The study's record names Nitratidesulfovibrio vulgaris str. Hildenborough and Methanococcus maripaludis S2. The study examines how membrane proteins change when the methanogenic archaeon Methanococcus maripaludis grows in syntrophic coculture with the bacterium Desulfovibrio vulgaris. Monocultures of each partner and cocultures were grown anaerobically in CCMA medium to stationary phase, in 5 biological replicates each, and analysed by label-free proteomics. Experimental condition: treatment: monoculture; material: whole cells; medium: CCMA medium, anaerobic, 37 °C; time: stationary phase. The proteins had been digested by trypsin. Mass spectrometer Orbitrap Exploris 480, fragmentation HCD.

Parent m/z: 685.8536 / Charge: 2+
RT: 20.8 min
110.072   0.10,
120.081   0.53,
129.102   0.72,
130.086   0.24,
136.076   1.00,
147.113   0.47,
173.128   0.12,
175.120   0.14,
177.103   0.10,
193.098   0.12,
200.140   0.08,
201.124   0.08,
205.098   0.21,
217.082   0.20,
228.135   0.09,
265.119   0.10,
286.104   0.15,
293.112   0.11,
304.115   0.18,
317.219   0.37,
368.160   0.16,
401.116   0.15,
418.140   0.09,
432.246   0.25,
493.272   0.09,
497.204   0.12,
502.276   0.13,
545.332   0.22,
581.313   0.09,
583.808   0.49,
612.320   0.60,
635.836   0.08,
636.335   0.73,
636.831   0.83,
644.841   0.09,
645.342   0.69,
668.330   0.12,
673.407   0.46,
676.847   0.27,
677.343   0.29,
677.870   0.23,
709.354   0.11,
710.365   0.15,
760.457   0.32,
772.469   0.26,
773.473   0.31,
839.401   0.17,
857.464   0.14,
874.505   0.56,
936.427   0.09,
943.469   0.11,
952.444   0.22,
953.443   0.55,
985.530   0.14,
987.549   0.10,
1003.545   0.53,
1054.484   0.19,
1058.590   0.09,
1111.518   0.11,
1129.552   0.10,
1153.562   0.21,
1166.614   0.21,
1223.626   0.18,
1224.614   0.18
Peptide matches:
1. FGYENSKIDGLK (0.99)
Elemental formula: C62H95N15O20 | Mass error: +3.5 ppm | Explained intensity: 54% | Bond coverage: 10 of 11 | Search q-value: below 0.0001 | From protein: UPF0284 protein MMP0338 (MMP0338, Q6M0D3) | Protein's organism: Methanococcus maripaludis | Precursor neutral mass: 1369.693 Da | Residues whose order the peaks leave open: S6-K7
Peak identities:
110.072   0.10 [unknown],
120.081   0.53 [Imm-F],
129.102   0.72 [y(1)-H2O],
130.086   0.24 [y(1)-NH3],
136.076   1.00 [Imm-Y],
147.113   0.47 [y(1)],
173.128   0.12 [unknown],
175.120   0.14 [unknown],
177.103   0.10 [a(2)],
193.098   0.12 [unknown],
200.140   0.08 [unknown],
201.124   0.08 [unknown],
205.098   0.21 [b(2)],
217.082   0.20 [unknown],
228.135   0.09 [unknown],
265.119   0.10 [internal-YE-CO],
286.104   0.15 [unknown],
293.112   0.11 [internal-YE],
304.115   0.18 [unknown],
317.219   0.37 [y(3)],
368.160   0.16 [b(3)],
401.116   0.15 [unknown],
418.140   0.09 [unknown],
432.246   0.25 [y(4)],
493.272   0.09 [y(9)-H2O 2+],
497.204   0.12 [b(4)],
502.276   0.13 [y(9) 2+],
545.332   0.22 [y(5)],
581.313   0.09 [unknown],
583.808   0.49 [y(10) 2+],
612.320   0.60 [y(11) 2+],
635.836   0.08 [unknown],
636.335   0.73 [unknown],
636.831   0.83 [unknown],
644.841   0.09 [unknown],
645.342   0.69 [unknown],
668.330   0.12 [unknown],
673.407   0.46 [unknown],
676.847   0.27 [p-H2O 2+],
677.343   0.29 [p-NH3 2+],
677.870   0.23 [unknown],
709.354   0.11 [unknown],
710.365   0.15 [unknown],
760.457   0.32 [y(7)],
772.469   0.26 [unknown],
773.473   0.31 [unknown],
839.401   0.17 [unknown],
857.464   0.14 [y(8)-NH3],
874.505   0.56 [y(8)],
936.427   0.09 [unknown],
943.469   0.11 [unknown],
952.444   0.22 [unknown],
953.443   0.55 [unknown],
985.530   0.14 [y(9)-H2O],
987.549   0.10 [unknown],
1003.545   0.53 [y(9)],
1054.484   0.19 [b(9)],
1058.590   0.09 [unknown],
1111.518   0.11 [b(10)],
1129.552   0.10 [unknown],
1153.562   0.21 [unknown],
1166.614   0.21 [y(10)],
1223.626   0.18 [y(11)],
1224.614   0.18 [unknown]